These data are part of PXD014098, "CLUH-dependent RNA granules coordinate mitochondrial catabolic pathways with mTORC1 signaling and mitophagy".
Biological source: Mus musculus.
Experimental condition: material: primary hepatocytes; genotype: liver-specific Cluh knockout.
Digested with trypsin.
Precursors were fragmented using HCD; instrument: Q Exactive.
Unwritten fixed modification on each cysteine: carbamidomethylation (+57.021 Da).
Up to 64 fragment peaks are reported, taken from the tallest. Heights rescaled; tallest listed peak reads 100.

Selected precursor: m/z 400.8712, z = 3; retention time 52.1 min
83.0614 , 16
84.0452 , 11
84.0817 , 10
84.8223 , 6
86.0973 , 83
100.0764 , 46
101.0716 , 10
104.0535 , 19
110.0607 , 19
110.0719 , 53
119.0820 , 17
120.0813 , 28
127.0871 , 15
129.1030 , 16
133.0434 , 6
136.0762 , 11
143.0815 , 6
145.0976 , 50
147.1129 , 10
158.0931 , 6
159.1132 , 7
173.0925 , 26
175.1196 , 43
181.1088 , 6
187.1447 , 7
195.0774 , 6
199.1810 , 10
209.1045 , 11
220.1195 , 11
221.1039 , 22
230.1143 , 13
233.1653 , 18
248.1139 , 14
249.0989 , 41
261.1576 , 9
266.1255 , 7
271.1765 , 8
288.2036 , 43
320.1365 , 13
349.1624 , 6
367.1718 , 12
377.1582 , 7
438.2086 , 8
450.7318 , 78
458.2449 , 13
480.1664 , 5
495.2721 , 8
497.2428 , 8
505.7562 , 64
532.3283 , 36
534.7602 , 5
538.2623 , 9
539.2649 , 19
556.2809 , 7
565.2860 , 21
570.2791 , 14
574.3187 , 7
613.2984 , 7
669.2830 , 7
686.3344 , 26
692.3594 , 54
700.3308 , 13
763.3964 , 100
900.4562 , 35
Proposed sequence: ATQHACMLLR 99%
Mods: only the fixed ones
Theoretical neutral mass: 1199.5903 Da
Error: +1.2 ppm
Share of listed intensity explained: 57%
From protein: Peroxisomal membrane protein 11A (Pex11a, Q9Z211)
Residues: 20-29
Taxon: Mus musculus
What each peak is:
y1+	175.1196
y2+	288.2036
y4+	532.3283
y5+	692.3594
y6+	763.3964
y7+	900.4562
y7++	450.7318
y9++	565.2860
b2+	173.0925
b4+	438.2086
b6+	669.2830
y1-NH3+	158.0931
y2-NH3+	271.1765
y9-H2O++	556.2809
a2+	145.0976
internal-HA-CO	181.1088
internal-HA	209.1045
internal-TQ	230.1143
internal-QH	266.1255
internal-TQH-H2O	349.1624
internal-TQH	367.1718
Imm-Q-NH3	84.0452
Imm-L/I	86.0973
Imm-Q	101.0716
Imm-M	104.0535
Imm-H	110.0719
Imm-C(cam)	133.0434